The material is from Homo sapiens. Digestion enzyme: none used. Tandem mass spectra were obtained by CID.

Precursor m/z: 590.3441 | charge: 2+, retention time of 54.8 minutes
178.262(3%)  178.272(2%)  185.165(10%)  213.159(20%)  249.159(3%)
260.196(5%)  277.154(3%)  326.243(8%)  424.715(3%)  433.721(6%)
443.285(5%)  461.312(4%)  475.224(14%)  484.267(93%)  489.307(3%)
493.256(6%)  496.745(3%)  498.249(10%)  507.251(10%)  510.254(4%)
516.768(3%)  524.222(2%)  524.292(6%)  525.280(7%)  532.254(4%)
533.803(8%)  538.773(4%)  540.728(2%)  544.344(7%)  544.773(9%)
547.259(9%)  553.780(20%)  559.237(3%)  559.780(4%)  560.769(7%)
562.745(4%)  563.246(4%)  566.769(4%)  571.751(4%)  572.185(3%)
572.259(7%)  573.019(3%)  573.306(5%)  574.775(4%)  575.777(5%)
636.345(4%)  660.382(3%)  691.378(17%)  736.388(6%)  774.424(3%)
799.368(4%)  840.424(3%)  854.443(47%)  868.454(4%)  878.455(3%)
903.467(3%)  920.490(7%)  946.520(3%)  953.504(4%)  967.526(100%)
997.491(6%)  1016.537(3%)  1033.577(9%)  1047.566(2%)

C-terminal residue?
The residue is lysine (K).

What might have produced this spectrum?
1) IVLYM[+15.9949]NGILK - 99%

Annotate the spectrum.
{"a2": 185.165, "b2": 213.159, "int. LY-CO": 249.159, "y2": 260.196, "int. LY": 277.154, "b3": 326.243, "a4": 461.312, "y8^2": 484.267, "b4": 489.307, "y9^2": 533.803, "y5": 544.344, "b5": 636.345, "y6": 691.378, "y7": 854.443, "b8-NH3": 903.467, "b8": 920.490, "y8": 967.526, "b9": 1033.577}

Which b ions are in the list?
b2, b3, b4, b5, b8 and b9.

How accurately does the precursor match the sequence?
The calculated m/z comes out at 590.3439, for an error of +0.3 ppm.

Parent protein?
Lymphocyte function-associated antigen 3 (CD58, P19256), residues 230 to 239.